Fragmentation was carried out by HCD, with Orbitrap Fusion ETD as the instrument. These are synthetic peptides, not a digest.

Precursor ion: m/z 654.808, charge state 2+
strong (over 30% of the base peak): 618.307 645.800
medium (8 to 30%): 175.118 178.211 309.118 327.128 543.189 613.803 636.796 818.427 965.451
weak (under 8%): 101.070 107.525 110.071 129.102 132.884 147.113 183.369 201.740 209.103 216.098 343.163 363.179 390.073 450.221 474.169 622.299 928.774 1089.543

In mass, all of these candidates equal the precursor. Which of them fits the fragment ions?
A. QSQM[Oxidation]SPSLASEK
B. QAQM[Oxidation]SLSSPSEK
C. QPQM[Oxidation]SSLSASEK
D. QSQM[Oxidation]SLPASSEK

Result: D, QSQM[Oxidation]SLPASSEK. b and y ions with a match: 5 for A, 2 for B, 2 for C and 7 for D.

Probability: 99%
Peak labels:
mz,ion
645.800,precursor-H2O++
618.307,y6
818.427,y8
327.128,b3-NH3
965.451,y9
129.102,y1-H2O
216.098,b2
474.169,b4-NH3
363.179,y3
450.221,y4
147.113,y1
343.163,internal PASS
101.070,a1